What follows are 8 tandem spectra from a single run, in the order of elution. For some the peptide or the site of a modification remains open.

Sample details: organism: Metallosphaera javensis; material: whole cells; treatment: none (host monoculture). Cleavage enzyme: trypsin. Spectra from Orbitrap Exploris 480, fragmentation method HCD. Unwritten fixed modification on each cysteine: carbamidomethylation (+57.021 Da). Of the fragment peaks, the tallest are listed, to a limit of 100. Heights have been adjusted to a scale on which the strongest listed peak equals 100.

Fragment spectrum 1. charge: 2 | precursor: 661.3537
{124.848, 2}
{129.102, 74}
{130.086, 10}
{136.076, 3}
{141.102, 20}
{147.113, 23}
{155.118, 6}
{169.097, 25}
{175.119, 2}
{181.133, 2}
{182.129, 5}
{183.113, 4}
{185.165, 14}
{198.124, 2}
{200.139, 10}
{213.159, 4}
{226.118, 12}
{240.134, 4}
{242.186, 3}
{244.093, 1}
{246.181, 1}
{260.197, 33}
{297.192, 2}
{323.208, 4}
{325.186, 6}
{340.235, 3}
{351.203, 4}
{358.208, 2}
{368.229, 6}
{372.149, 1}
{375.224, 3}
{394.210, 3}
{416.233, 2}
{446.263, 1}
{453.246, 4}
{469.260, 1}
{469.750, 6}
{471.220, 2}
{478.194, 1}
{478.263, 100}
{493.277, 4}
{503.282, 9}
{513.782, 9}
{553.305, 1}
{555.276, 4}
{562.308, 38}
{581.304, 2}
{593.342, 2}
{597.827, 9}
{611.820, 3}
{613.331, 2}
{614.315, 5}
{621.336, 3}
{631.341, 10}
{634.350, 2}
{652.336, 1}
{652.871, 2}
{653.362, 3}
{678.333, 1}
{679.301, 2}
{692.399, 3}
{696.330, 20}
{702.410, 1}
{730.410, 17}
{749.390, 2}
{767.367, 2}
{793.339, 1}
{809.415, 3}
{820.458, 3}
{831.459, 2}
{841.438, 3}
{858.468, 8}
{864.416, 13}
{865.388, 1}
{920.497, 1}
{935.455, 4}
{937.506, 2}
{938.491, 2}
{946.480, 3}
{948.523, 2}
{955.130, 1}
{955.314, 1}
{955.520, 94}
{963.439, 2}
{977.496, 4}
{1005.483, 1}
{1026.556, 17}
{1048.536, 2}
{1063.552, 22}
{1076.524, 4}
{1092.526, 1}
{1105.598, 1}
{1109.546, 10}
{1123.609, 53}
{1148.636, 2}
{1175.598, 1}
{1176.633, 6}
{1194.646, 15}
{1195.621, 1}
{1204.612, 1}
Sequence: VIYDEK(+14.02)ENAVK
Posterior probability: 30%
Also possible: VIYDEKE(+14.02)NAVK, 10%
Positional isomers that this scan does not fully resolve.
Peak labels (best match):
| m/z | ion |
|---|---|
| 129.102 | y1-H2O |
| 147.113 | y1 |
| 185.165 | a2 |
| 130.086 | y1-NH3 |
| 1109.546 | y9 |
| 213.159 | b2 |
| 555.276 | y9^2 |
| 1076.524 | b9 |
| 977.496 | a8 |
| 946.480 | y8 |
| 611.820 | y10^2 |
| 136.076 | imm Y |
| 831.459 | y7 |
| 1048.536 | a9 |
| 358.208 | b3-H2O |
| 416.233 | y7^2 |
| 1005.483 | b8 |
| 1175.598 | b10 |
| 246.181 | y2 |
| 1204.612 | y10-H2O |
| 1092.526 | y9-NH3 |
| 702.410 | y6 |

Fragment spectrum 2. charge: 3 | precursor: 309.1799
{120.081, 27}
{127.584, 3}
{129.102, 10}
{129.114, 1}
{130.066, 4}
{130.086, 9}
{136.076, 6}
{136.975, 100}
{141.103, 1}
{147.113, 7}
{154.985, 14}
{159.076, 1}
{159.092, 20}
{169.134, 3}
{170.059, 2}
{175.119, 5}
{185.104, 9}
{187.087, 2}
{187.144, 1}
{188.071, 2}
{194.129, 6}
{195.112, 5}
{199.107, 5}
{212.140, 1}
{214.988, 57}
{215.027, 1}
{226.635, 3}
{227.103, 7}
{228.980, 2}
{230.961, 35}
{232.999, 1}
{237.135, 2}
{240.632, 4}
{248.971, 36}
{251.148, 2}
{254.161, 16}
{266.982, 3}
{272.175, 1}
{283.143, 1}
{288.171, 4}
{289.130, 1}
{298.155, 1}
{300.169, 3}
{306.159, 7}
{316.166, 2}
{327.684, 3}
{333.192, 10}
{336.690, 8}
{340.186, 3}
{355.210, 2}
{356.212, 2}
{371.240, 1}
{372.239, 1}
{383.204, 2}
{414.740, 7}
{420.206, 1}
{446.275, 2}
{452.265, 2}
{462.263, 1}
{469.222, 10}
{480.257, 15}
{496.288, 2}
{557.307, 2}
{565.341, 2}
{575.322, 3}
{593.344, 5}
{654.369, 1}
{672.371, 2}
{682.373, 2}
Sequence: PRPEIWK
Posterior probability: 99%
Modifications: none
Cleavages seen: 6 of 6
Peak labels:
| m/z | ion |
|---|---|
| 159.092 | imm W |
| 254.161 | b2 |
| 480.257 | b4 |
| 129.102 | y1-H2O |
| 333.192 | y2 |
| 130.086 | y1-NH3 |
| 336.690 | y5^2 |
| 414.740 | y6^2 |
| 147.113 | y1 |
| 593.344 | b5 |
| 240.632 | b4^2 |
| 288.171 | b5-H2O^2 |
| 327.684 | y5-H2O^2 |
| 127.584 | b2^2 |
| 575.322 | y4 |
| 340.186 | int PEI |
| 316.166 | y2-NH3 |
| 446.275 | y3 |
| 383.204 | int RPE |
| 496.288 | int RPEI |
| 557.307 | y4-H2O |
| 672.371 | y5 |
| 452.265 | a4 |
| 237.135 | b2-NH3 |
| 129.114 | imm R |

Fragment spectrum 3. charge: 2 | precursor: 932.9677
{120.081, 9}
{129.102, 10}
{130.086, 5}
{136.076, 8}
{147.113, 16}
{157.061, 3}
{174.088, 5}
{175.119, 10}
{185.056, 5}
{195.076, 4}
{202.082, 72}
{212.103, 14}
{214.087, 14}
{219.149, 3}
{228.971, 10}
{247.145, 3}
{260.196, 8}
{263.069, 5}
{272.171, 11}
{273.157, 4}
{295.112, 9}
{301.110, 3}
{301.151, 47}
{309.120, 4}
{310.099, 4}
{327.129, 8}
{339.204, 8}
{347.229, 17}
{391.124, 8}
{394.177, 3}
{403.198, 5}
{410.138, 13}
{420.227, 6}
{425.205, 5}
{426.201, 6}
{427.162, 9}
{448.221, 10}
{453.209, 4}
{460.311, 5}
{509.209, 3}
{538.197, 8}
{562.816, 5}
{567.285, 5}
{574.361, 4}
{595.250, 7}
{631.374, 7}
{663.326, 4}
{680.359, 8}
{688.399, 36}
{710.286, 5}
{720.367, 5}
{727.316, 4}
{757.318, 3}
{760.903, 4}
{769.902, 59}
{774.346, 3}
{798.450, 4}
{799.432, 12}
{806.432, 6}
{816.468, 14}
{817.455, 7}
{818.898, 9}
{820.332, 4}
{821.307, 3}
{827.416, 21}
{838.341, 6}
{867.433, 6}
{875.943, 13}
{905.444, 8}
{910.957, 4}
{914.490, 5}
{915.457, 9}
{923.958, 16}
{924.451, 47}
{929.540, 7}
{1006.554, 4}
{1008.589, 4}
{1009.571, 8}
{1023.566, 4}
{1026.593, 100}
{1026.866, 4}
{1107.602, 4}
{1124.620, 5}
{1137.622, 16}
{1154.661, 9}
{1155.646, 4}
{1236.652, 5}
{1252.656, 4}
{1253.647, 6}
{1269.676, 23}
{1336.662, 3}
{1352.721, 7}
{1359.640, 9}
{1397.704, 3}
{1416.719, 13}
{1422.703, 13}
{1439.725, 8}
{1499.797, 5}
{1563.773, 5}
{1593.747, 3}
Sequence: NPDVGEETSITFFRPR
Posterior probability: 90%
Modifications: none
Cleavages seen: 9 of 15
Peak labels:
| m/z | ion |
|---|---|
| 769.902 | y13^2 |
| 924.451 | precursor-NH3^2 |
| 827.416 | y14^2 |
| 923.958 | precursor-H2O^2 |
| 212.103 | b2 |
| 1422.703 | y12-NH3 |
| 875.943 | y15^2 |
| 272.171 | y2 |
| 175.119 | y1 |
| 818.898 | y14-NH3^2 |
| 120.081 | imm F |
| 327.129 | b3 |
| 1439.725 | y12 |
| 426.201 | b4 |
| 867.433 | y15-NH3^2 |
| 806.432 | y6-NH3 |
| 1253.647 | y10 |
| 1236.652 | y10-NH3 |
| 1124.620 | y9 |
| 720.367 | y12^2 |
| 562.816 | y9^2 |
| 1107.602 | y9-NH3 |
| 1006.554 | y8-NH3 |
| 309.120 | b3-H2O |
| 760.903 | y13-H2O^2 |
| 195.076 | b2-NH3 |
| 1023.566 | y8 |
| 310.099 | b3-NH3 |
| 1593.747 | b14 |

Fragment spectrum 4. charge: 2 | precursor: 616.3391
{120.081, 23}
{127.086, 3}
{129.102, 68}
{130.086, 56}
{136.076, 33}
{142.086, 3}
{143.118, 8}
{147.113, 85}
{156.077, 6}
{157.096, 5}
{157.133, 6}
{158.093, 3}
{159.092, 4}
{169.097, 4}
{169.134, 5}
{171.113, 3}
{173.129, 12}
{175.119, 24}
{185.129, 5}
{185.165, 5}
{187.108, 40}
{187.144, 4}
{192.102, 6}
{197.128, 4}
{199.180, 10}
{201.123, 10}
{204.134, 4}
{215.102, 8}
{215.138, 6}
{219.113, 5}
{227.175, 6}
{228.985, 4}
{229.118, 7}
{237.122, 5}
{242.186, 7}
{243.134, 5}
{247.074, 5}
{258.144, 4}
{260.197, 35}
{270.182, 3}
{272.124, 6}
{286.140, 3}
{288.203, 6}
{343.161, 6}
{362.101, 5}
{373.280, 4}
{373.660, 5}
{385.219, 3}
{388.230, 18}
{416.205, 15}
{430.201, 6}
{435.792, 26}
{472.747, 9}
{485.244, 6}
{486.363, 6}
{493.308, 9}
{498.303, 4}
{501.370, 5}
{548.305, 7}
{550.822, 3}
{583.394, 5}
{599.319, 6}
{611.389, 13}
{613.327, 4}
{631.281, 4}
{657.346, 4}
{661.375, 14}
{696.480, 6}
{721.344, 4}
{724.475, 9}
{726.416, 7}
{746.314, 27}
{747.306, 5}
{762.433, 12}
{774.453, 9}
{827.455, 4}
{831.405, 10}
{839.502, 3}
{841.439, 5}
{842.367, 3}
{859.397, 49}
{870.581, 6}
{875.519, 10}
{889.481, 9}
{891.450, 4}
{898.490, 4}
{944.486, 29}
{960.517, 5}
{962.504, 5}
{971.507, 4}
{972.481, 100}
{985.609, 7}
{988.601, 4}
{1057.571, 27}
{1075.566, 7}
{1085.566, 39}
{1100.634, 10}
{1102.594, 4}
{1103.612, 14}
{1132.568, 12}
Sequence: MDDVR(+14.02)DLLLK
Posterior probability: 55%
Also possible: MDDVRD(+14.02)LLLK, 35%
Positional isomers that this scan does not fully resolve.
Peak labels (best match):
| m/z | ion |
|---|---|
| 972.481 | b8 |
| 147.113 | y1 |
| 129.102 | y1-H2O |
| 130.086 | y1-NH3 |
| 859.397 | b7 |
| 187.108 | int DV-CO |
| 1085.566 | b9 |
| 260.197 | y2 |
| 944.486 | a8 |
| 746.314 | b6 |
| 1057.571 | a9 |
| 435.792 | y7^2 |
| 199.180 | int LL-CO |
| 201.123 | int DL-CO |
| 1100.634 | y9 |
| 831.405 | a7 |
| 493.308 | y8^2 |
| 215.102 | int DV |
| 229.118 | int DL |
| 242.186 | y2-H2O |
| 985.609 | y8 |
| 870.581 | y7 |
| 430.201 | b7^2 |
| 227.175 | int LL |
| 486.363 | y4 |
| 362.101 | b3 |
| 373.660 | b6^2 |
| 247.074 | b2 |
| 498.303 | int VR(+14.02)DL |
| 631.281 | b5 |
| 373.280 | y3 |
| 385.219 | int DVR(+14.02) |
| 550.822 | y9^2 |
| 842.367 | b7-NH3 |

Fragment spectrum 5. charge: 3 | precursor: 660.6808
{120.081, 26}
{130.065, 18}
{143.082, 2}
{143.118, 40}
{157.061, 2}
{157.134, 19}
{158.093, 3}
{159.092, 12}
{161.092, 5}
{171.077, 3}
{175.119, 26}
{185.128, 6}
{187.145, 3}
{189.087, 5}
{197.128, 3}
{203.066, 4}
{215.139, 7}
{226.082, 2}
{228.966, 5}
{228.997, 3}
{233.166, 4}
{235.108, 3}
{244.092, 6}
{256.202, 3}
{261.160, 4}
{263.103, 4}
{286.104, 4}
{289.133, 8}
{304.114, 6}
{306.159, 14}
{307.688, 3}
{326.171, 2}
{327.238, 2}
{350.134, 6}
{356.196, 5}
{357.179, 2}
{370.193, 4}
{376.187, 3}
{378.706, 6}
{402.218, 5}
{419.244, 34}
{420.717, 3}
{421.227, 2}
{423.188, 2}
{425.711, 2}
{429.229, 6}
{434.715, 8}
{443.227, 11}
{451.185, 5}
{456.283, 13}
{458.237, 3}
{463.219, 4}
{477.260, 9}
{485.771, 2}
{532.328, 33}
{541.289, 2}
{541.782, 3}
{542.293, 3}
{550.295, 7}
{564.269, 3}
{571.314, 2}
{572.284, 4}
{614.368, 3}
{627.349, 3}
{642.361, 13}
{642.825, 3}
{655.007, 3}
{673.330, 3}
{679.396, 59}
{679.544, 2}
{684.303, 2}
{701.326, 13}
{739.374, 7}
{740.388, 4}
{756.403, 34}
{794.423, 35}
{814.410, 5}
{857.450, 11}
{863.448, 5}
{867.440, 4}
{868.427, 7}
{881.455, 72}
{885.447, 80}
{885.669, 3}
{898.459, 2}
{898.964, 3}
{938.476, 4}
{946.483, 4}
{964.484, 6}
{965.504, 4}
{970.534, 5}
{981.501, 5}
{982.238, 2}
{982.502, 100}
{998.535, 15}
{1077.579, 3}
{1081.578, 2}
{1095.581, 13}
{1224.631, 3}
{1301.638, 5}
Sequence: ALK(+14.02)EWNELTSDFIIMR
Posterior probability: 85%
Modifications: methylation on K3
Cleavages seen: 14 of 15
Peak labels:
| m/z | ion |
|---|---|
| 982.502 | y8 |
| 885.447 | b7 |
| 881.455 | y7 |
| 679.396 | y5 |
| 794.423 | y6 |
| 419.244 | y3 |
| 756.403 | b6 |
| 532.328 | y4 |
| 175.119 | y1 |
| 120.081 | imm F |
| 157.134 | a2 |
| 998.535 | b8 |
| 306.159 | y2 |
| 642.361 | b5 |
| 456.283 | b4 |
| 1095.581 | y9 |
| 159.092 | imm W |
| 857.450 | a7 |
| 443.227 | b7^2 |
| 289.133 | y2-NH3 |
| 434.715 | b7-NH3^2 |
| 868.427 | b7-NH3 |
| 215.139 | int LT |
| 739.374 | b6-NH3 |
| 550.295 | b9^2 |
| 304.114 | int TSD |
| 185.128 | b2 |
| 378.706 | b6^2 |
| 964.484 | y8-H2O |
| 350.134 | int SDF |
| 244.092 | int NE |
| 451.185 | int TSDF |
| 1301.638 | b11 |
| 863.448 | y7-H2O |
| 981.501 | b8-NH3 |
| 189.087 | int TS |
| 161.092 | int TS-CO |
| 402.218 | y3-NH3 |
| 970.534 | a8 |
| 233.166 | int FI-CO |
| 370.193 | b6-NH3^2 |
| 572.284 | int K(+14.02)EWN |
| 261.160 | int FI |
| 286.104 | int TSD-H2O |
| 463.219 | int SDFI |
| 263.103 | int DF |
| 867.440 | b7-H2O |
| 946.483 | y15-NH3^2 |
| 203.066 | int SD |
| 655.007 | precursor-NH3^3 |
| 614.368 | a5 |
| 1077.579 | y9-H2O |
| 256.202 | int LK(+14.02) |
| 171.077 | int TS-H2O |
| 158.093 | y1-NH3 |
| 235.108 | int DF-CO |
| 898.964 | y14^2 isotope |
| 1224.631 | y10 |
| 187.145 | int LT-CO |
| 458.237 | int K(+14.02)EW |
| 541.782 | b9-NH3^2 |
| 376.187 | int DFI |
| 197.128 | int LT-H2O |
| 357.179 | int NEL |
| 327.238 | b3 |
| 898.459 | y14^2 |
| 226.082 | int NE-H2O |
| 541.289 | b9-H2O^2 |
| 1081.578 | b9-H2O |

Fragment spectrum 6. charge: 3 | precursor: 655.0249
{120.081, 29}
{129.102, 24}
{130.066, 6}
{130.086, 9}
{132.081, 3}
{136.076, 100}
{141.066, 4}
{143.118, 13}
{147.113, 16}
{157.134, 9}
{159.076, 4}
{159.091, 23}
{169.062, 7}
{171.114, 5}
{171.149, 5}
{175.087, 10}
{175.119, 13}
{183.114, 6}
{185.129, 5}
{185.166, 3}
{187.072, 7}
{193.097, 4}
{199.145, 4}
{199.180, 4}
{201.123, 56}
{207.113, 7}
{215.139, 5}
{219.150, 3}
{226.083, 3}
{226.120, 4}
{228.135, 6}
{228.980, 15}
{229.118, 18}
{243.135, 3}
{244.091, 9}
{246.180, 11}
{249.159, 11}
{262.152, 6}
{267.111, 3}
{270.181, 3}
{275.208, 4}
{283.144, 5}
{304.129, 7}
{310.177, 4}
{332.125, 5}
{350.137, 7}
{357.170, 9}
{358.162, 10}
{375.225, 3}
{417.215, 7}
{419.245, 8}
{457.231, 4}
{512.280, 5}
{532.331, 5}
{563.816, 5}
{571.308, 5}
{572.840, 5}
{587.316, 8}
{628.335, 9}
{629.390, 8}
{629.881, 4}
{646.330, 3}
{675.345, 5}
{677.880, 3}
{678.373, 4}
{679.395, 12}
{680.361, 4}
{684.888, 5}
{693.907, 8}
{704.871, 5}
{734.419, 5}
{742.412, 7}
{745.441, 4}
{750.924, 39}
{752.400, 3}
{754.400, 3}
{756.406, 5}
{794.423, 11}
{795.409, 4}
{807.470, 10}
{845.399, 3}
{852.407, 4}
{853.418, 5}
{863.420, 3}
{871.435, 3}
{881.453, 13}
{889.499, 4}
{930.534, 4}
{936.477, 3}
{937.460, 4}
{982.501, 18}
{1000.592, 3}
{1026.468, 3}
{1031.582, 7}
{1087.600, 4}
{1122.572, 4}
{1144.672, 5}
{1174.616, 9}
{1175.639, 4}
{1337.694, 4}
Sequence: EGYINELLTK(+14.02)LYHEVK
Posterior probability: 90%
Modifications: methylation on K10
Cleavages seen: 14 of 15
Peak labels:
| m/z | ion |
|---|---|
| 136.076 | imm Y |
| 750.924 | y12^2 |
| 129.102 | y1-H2O |
| 147.113 | y1 |
| 246.180 | y2 |
| 807.470 | y13^2 |
| 130.086 | y1-NH3 |
| 629.390 | y10^2 |
| 693.907 | y11^2 |
| 187.072 | b2 |
| 169.062 | b2-H2O |
| 742.412 | y12-NH3^2 |
| 1031.582 | y8 |
| 350.137 | b3 |
| 512.280 | y4 |
| 572.840 | y9^2 |
| 332.125 | b3-H2O |
| 675.345 | y5 |
| 684.888 | y11-H2O^2 |
| 1144.672 | y9 |
| 1175.639 | b10 |
| 930.534 | y7 |
| 159.076 | a2 |
| 375.225 | y3 |

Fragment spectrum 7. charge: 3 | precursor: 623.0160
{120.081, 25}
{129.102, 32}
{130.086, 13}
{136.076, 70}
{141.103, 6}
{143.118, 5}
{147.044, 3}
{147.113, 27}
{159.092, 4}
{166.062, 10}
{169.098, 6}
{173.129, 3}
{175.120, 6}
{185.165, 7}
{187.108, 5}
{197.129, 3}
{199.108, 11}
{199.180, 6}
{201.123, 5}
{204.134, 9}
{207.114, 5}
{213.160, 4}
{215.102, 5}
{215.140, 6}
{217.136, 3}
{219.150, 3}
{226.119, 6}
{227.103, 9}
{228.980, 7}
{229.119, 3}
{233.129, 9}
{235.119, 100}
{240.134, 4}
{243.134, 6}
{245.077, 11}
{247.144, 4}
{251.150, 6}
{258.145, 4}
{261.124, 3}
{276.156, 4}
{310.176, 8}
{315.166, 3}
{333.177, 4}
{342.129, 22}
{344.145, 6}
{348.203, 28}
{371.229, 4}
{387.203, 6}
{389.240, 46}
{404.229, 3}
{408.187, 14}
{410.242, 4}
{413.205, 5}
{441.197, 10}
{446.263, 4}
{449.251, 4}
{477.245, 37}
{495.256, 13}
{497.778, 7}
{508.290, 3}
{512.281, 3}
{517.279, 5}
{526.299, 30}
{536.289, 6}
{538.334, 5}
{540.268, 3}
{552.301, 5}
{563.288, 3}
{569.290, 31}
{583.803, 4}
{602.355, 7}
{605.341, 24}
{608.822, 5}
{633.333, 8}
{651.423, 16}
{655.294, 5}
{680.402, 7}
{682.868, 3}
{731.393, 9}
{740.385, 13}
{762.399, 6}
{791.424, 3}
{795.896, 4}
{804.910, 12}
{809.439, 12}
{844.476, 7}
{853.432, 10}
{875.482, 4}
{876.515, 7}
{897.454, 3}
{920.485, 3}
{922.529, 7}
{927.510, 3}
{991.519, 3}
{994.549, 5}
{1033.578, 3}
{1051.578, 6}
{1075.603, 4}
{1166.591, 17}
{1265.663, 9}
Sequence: K(+14.02)PGLQIPQM(+15.99)IEGVLEGK
Posterior probability: 40%
Peak labels:
| m/z | ion |
|---|---|
| 129.102 | y1-H2O |
| 147.113 | y1 |
| 651.423 | b6 |
| 130.086 | y1-NH3 |
| 204.134 | y2 |
| 731.393 | y7 |
| 602.355 | y6 |
| 876.515 | b8 |
| 844.476 | y8 |
| 538.334 | b5 |
| 608.822 | y11^2 |
| 187.108 | y2-NH3 |
| 446.263 | y4 |
| 333.177 | y3 |
| 197.129 | b4-NH3^2 |
| 315.166 | y3-H2O |
| 991.519 | y9 |
| 927.510 | y9-CH4SO |
| 512.281 | b9^2 |

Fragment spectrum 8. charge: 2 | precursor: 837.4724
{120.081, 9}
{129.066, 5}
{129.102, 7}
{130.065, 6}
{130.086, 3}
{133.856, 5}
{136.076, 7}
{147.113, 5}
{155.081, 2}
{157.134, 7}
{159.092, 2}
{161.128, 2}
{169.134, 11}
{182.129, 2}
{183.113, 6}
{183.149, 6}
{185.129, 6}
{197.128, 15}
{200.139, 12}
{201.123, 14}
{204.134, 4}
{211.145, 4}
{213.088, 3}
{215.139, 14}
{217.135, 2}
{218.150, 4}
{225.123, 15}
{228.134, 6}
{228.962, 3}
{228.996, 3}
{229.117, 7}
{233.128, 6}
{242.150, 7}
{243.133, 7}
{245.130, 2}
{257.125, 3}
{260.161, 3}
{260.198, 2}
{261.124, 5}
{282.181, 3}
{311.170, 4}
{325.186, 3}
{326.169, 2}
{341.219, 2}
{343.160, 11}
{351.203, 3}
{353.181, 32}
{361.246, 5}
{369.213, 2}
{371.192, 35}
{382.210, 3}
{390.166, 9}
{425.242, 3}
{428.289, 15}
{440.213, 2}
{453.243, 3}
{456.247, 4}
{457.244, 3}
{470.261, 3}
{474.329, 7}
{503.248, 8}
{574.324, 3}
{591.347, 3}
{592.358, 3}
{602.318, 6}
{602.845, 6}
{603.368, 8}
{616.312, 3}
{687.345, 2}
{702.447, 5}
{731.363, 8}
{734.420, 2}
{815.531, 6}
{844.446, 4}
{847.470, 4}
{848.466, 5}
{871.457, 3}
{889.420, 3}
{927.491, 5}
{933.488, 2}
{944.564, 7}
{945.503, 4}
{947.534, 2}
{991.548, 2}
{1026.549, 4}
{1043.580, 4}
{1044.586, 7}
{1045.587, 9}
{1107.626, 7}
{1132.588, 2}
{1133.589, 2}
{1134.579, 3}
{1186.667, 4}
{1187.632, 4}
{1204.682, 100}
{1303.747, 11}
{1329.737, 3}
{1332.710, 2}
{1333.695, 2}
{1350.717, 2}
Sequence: no reliable match